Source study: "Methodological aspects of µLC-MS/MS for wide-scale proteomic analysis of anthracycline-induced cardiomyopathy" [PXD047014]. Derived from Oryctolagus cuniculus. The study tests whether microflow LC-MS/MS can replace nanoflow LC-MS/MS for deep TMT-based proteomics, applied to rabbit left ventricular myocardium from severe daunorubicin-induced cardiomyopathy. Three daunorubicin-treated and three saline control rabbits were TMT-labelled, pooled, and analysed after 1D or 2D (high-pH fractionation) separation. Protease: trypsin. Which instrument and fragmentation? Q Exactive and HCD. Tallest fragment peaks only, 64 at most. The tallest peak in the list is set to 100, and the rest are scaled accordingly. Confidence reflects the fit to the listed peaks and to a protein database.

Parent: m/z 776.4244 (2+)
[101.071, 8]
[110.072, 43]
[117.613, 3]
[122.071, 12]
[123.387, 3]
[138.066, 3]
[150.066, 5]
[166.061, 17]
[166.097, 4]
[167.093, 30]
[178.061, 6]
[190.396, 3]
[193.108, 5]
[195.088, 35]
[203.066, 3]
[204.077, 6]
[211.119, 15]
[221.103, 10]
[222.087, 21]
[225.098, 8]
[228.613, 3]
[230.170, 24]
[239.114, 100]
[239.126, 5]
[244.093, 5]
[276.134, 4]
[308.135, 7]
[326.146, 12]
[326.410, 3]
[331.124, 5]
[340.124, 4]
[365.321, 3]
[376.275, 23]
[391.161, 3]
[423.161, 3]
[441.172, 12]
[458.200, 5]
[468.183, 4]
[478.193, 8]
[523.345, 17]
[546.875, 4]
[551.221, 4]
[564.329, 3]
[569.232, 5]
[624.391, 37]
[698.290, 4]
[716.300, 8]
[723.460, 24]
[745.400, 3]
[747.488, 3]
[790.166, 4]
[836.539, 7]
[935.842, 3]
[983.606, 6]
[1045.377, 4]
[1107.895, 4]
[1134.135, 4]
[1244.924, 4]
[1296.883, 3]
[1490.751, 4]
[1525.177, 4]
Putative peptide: THSDQFLVTFK[+229.1629] (confident, 99%)
Modifications: a TMT 6/10/11-plex tag on K11
Calculated mass: 1550.8296 Da
Error: +3.0 ppm
Cleavages seen: 9 of 10
Residues whose order the peaks leave open: T1-H2
Ions assigned:
  101.071 imm. Q
  110.072 imm. H
  203.066 internal SD
  211.119 a(2)
  221.103 b(2)-H2O
  225.098 internal HS
  230.170 tag ion
  239.114 b(2)
  244.093 internal DQ
  276.134 internal QF
  308.135 b(3)-H2O
  326.146 b(3)
  331.124 internal SDQ
  340.124 internal HSD
  376.275 y(1)
  391.161 internal DQF
  423.161 b(4)-H2O
  441.172 b(4)
  468.183 internal HSDQ
  478.193 internal SDQF
  523.345 y(2)
  551.221 b(5)-H2O
  569.232 b(5)
  624.391 y(3)
  698.290 b(6)-H2O
  716.300 b(6)
  723.460 y(4)
  836.539 y(5)
  983.606 y(6)